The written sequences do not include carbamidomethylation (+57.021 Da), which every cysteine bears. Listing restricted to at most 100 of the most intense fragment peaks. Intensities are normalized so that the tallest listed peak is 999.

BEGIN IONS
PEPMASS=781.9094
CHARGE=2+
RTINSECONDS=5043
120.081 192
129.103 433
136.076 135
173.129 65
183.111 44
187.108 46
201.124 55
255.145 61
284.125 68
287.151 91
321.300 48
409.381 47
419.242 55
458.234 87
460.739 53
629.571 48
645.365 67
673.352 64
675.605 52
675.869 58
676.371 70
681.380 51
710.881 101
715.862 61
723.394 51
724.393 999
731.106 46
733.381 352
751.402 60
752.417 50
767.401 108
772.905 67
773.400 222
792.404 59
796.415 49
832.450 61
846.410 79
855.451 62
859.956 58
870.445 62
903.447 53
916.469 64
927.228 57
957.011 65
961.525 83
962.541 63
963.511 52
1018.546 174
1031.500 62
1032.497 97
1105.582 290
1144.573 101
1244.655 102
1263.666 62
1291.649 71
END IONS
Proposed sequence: DSVRSGPFGQIFRP - 75%; DSVRSGPFGQLFRP - 25%
Fragment annotation, taking the likeliest candidate: y3 +FRP (419.242) | y8 (961.525) | y9 +G (1018.546) | y10 +S (1105.582) | y13²⁺ +SVR (724.393) | b4 (458.234) | b8 (846.410) | b9 +G (903.447) | b10 +Q (1031.500) | b11 +I (1144.573) | b12 +F (1291.649) | y2-NH3 (255.145) | y11-NH3 (1244.655) | b3-H2O (284.125) | b13-NH3²⁺ (715.862) | precursor-H2O²⁺ (772.905) | precursor-NH3²⁺ (773.400) | internal SV (187.108) | F immonium (120.081)

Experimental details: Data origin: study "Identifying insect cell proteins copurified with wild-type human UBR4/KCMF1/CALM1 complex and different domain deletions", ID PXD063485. Taxonomy: Trichoplusia ni. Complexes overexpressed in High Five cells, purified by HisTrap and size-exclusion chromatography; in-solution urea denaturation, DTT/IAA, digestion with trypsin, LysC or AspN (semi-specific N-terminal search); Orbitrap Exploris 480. Sample conditions: strain: High Five cells; material: purified recombinant human UBR4/KCMF1/CALM1 complex with copurified insect proteins; extract: HisTrap affinity and size-exclusion purification. The protein sample was treated with Asp-N for digestion. The instrument was Orbitrap Exploris 480, and the fragmentation method was HCD.